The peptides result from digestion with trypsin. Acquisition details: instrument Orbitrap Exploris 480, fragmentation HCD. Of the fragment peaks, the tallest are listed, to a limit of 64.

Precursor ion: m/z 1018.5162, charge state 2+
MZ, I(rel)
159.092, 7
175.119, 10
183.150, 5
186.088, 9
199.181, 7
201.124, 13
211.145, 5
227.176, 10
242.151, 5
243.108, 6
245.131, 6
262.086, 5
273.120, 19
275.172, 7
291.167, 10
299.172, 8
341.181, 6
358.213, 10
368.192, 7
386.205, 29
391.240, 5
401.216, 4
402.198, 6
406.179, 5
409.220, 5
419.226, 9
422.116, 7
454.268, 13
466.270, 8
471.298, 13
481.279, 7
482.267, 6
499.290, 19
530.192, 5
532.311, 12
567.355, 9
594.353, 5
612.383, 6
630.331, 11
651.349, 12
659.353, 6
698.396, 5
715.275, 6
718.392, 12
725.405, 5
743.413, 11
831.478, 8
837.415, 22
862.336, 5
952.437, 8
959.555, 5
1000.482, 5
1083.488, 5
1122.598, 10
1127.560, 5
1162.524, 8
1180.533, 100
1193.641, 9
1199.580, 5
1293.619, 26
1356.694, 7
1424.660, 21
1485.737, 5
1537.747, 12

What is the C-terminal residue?
K, lysine.

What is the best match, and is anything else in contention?
LSGQLLMLPMN(deam)GEGQFTAK
ID confidence: 99%

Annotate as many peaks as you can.
- 183.150: internal LP-CO
- 186.088: internal GQ
- 199.181: internal LL-CO
- 201.124: b2
- 211.145: internal LP
- 227.176: internal LL
- 242.151: internal QL
- 245.131: internal LM
- 273.120: internal SGQ
- 299.172: internal GQL
- 358.213: a4
- 368.192: b4-H2O
- 386.205: b4
- 466.270: y4
- 471.298: a5
- 481.279: b5-H2O
- 482.267: b5-NH3
- 499.290: b5
- 530.192: internal PMN(deam)GE
- 651.349: y6
- 725.405: b7-H2O
- 743.413: b7
- 837.415: y8
- 952.437: y9
- 1083.488: y10
- 1162.524: y11-H2O
- 1180.533: y11
- 1293.619: y12
- 1424.660: y13
- 1537.747: y14

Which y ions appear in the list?
y4, y6, y8, y9, y10, y11, y12, y13 and y14.